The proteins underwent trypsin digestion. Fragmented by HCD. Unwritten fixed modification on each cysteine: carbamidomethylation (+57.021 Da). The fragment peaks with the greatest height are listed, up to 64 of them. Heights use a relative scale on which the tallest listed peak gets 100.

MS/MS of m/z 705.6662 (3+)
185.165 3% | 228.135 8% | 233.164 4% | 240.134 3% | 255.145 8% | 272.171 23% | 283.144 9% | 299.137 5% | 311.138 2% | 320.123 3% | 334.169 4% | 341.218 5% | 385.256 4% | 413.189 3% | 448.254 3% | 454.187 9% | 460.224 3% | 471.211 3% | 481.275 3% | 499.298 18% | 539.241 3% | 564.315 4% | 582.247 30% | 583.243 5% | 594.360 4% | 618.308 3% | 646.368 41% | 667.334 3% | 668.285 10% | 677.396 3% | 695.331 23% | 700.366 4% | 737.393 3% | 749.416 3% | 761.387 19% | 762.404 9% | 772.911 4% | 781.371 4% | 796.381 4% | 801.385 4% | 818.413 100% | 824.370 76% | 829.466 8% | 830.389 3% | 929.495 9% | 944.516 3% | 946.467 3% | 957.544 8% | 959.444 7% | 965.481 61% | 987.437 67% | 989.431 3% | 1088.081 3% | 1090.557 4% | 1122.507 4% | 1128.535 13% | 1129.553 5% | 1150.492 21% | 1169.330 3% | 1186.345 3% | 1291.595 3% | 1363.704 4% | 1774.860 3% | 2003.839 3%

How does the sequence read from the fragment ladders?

The precursor ion (m/z 705.6662, charge 3+) has a neutral mass of 2113.977 Da.

Beginning at water plus a proton (19.018), read the y ions from the C-terminus:
y2 272.171: +253.153 = possibly P + R (order not shown)
y3 385.256: +113.085 = L/I
y4 499.298: +114.042 = N
y5 646.368: +147.070 = F
y6 761.387: +115.019 = D
y7 818.413: +57.026 = G
y8 965.481: +147.068 = F
y9 1128.535: +163.054 = Y
y10 1291.595: +163.060 = Y
From the last y ion to the intact peptide (MH+): 823.39 = an unresolved gap

We read the b series from the N-terminus, starting from a proton (1.007):
b 454.187: +453.180 = an unresolved gap
b 582.247: +128.060 = Q
b 695.331: +113.084 = L/I
b 824.370: +129.039 = E
b 987.437: +163.067 = Y
b 1150.492: +163.055 = Y

Partial sequence: <453.180>QLEYYFGDFNL<253.153>. Any L could be I.

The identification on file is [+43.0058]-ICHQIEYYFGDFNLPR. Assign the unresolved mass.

- [+43.0058]-IC[+57.0215]H: calculated 453.179, observed 453.180
- PR: calculated 253.154, observed 253.153
Total: 2113.968 Da calculated, 2113.977 Da from the precursor.

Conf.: confident, 99%
Annotation:
  228.14 int(NL)
  255.15 y2-NH3
  272.17 y2
  283.14 int(YF-CO)
  311.14 int(YF)
  320.12 int(FGD)
  385.26 y3
  454.19 b3
  499.30 y4
  539.24 int(CHQI)
  582.25 b4
  646.37 y5
  667.33 a5
  695.33 b5
  761.39 y6
  796.38 a6
  801.39 y7-NH3
  818.41 y7
  824.37 b6
  959.44 a7
  965.48 y8
  987.44 b7
  1122.51 a8
  1128.54 y9
  1150.49 b8
  1291.60 y10